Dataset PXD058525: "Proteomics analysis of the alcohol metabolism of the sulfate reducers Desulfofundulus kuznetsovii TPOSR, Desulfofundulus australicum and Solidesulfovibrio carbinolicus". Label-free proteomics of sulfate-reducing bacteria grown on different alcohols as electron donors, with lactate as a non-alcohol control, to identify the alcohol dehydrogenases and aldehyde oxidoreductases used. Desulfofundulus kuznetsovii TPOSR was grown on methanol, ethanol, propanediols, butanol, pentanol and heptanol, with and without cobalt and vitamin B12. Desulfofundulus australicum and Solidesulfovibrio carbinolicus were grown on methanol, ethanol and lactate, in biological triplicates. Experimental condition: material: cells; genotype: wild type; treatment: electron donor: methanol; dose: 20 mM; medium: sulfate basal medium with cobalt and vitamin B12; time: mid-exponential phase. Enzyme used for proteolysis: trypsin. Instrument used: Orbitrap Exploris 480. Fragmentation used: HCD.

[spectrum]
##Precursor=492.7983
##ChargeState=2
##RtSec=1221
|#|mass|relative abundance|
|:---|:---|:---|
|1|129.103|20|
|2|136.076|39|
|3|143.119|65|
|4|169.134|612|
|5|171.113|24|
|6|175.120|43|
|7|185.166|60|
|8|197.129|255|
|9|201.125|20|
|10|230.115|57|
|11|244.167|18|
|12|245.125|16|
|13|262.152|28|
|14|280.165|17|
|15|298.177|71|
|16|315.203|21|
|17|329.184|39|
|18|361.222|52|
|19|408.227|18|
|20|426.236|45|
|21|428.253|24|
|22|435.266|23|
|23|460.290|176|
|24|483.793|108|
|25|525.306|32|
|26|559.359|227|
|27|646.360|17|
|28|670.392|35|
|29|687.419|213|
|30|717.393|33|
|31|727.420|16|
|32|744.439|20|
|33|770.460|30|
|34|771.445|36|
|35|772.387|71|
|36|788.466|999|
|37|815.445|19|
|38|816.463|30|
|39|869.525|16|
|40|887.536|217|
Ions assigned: {"169.134": "a_2", "175.120": "y_1", "197.129": "b_2", "201.125": "int(VT)", "230.115": "int(TQ)", "245.125": "y_2-17", "262.152": "y_2", "280.165": "b_3-18", "298.177": "b_3", "329.184": "int(VTQ)", "361.222": "y_3", "408.227": "b_4-18", "426.236": "b_4", "428.253": "int(VTQV)", "435.266": "y_8-18^2+", "460.290": "y_4", "483.793": "precursor-18^2+", "525.306": "b_5", "559.359": "y_5", "670.392": "y_6-17", "687.419": "y_6", "770.460": "y_7-18", "771.445": "y_7-17", "788.466": "y_7", "869.525": "y_8-18", "887.536": "y_8"}
Leading candidate: PVTQVVVSR - 0.99
Formula: C43H77N13O13
Share of listed intensity explained: 88%
Source protein: 4Fe-4S ferredoxin (C3Y92_15350, A0A4P6HQR9)
Protein positions: 221-229
Termini: one end was not made by the enzyme
Order taken from the database: none